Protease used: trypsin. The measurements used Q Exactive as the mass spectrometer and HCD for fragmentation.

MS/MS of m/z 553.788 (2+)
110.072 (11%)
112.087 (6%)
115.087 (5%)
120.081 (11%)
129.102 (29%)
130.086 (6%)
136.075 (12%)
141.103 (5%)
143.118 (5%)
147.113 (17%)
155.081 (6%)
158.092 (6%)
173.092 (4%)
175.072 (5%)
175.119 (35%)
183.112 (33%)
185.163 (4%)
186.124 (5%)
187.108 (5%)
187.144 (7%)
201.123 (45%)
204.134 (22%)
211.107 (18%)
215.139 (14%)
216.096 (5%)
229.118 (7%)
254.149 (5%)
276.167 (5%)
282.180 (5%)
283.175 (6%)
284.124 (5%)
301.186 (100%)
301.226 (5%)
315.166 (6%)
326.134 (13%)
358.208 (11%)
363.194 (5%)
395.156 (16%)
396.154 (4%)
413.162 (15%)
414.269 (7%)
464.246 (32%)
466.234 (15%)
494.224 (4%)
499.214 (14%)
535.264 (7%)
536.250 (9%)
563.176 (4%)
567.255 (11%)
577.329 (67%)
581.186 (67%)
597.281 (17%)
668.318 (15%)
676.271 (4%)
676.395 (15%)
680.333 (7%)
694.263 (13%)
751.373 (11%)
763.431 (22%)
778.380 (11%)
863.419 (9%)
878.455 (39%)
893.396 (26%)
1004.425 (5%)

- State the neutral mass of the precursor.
  Mass (neutral) 1105.561 Da, computed as (m/z − 1.00728) × 2.

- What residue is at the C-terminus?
  R, arginine.

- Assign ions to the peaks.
  112.087 imm R-17; 158.092 y1-17; 175.119 y1; 201.123 a2; 211.107 b2-18; 229.118 b2; 276.167 y2; 326.134 b3-18; 363.194 y3; 413.162 b4-18; 464.246 y4; 577.329 y5; 676.395 y6; 763.431 y7; 878.455 y8

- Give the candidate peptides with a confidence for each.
  EVDSVITSTR, almost certain

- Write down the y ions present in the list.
  y1, y2, y3, y4, y5, y6, y7 and y8.

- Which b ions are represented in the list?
  b2.

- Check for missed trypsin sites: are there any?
  Missed cleavages: none.

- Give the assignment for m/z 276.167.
  m/z 276.167 is assigned as y2, that is, the last 2 residues (TR), charge 1+.